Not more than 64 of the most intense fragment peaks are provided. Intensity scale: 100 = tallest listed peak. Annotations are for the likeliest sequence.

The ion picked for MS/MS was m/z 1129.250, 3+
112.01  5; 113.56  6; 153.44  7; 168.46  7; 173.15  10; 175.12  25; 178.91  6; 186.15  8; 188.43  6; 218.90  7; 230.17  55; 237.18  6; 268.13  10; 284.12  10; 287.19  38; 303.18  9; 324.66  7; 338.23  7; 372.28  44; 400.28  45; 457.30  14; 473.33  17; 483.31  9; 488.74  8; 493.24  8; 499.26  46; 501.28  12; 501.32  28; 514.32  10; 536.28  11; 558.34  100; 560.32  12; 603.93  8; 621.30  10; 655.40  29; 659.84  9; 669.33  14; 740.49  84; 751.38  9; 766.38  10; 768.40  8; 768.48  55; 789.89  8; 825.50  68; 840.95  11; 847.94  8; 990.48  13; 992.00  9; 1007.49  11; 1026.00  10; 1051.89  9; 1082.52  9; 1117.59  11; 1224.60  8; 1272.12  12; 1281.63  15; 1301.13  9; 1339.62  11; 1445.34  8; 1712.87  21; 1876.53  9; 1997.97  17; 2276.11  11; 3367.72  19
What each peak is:
ion	m/z
y1 +R	175.12
y3 +GA	303.18
y5 +PT	501.28
y8 +PP(+15.99)G	768.40
y12	1082.52
y15 +GEA	1339.62
y25(2+)	1224.60
b1 +(+229.16)-G	287.19
b2 +L	400.28
b3 +T	501.32
b4 +G	558.34
b5 +P	655.40
b6 +I	768.48
b7 +G	825.50
y8-NH3	751.38
y11-H2O	1007.49
y26-H2O(2+)	1272.12
y27-NH3(2+)	1301.13
b3-H2O	483.31
a2	372.28
a3	473.33
a6	740.49
int(P(+15.99)GP)	268.13
int(GP(+15.99)P(+15.99))	284.12
cleaved tag	230.17
Assignment: (+229.16)-GLTGPIGP(+15.99)P(+15.99)GPAGAP(+15.99)GDK(+229.16)GEAGP(+15.99)SGPP(+15.99)GPTGAR [very low, 25%]; or (+229.16)-GLTGPIGPP(+15.99)GP(+15.99)AGAP(+15.99)GDK(+229.16)GEAGP(+15.99)SGPP(+15.99)GPTGAR [very low, 5%]
The peaks do not settle the modification site.
Neutral mass: 3384.728 Da

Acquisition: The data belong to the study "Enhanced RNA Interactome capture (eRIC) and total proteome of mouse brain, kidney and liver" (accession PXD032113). The sample is from Mus musculus. Sample conditions: strain: C57BL/6J; genotype: wild type. Peptides were generated by digestion with trypsin. Instrument: Orbitrap Fusion Lumos.